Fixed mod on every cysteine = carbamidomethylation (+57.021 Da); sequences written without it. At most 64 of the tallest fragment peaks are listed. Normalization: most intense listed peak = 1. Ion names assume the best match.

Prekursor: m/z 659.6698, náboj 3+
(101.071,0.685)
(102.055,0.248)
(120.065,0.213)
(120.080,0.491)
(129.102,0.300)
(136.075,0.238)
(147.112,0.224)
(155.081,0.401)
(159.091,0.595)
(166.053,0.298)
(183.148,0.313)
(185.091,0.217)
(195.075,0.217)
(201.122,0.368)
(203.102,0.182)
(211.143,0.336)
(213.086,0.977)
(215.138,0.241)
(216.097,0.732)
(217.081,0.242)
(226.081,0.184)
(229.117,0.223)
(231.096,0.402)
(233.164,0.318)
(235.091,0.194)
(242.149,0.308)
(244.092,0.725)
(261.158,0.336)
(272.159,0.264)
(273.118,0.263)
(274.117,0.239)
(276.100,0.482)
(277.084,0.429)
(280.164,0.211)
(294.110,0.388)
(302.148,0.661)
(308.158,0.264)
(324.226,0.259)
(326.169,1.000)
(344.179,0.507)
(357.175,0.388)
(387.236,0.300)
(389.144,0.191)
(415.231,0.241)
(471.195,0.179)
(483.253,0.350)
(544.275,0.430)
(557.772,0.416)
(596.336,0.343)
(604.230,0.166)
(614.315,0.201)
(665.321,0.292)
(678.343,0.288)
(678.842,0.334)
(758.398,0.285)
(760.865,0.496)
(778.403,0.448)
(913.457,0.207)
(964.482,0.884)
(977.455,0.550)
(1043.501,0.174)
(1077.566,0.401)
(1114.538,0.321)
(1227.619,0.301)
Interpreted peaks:
m/z 101.071: imm. Q
m/z 102.055: a1
m/z 120.080: imm. F
m/z 166.053: y1
m/z 203.102: a2
m/z 213.086: b2-H2O
m/z 231.096: b2
m/z 276.100: y2-H2O
m/z 277.084: y2-NH3
m/z 294.110: y2
m/z 302.148: PGF internal
m/z 324.226: LLP internal
m/z 326.169: b3-H2O
m/z 344.179: b3
m/z 415.231: LPGF internal
m/z 544.275: PGFIE internal
m/z 758.398: b7
m/z 760.865: y13^2+
m/z 913.457: y8-CH4SO
m/z 977.455: y8
Best match: ETLLPGFIEPHQHAIQM(ox), 90%
Molecular formula: C89H137N23O26S
Calculated mass: 1975.9826 Da
Mass error: +2.5 ppm
Backbone bonds with an ion: 7 of 16
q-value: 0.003
Neutral mass: 1975.988 Da

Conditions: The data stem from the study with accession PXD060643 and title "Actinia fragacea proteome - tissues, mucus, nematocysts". Sample species: Actinia fragacea. Conditions of this sample: extract: SDT buffer protein extract, trypsin digest. The proteins were cleaved with trypsin. MS/MS acquired on Q Exactive HF.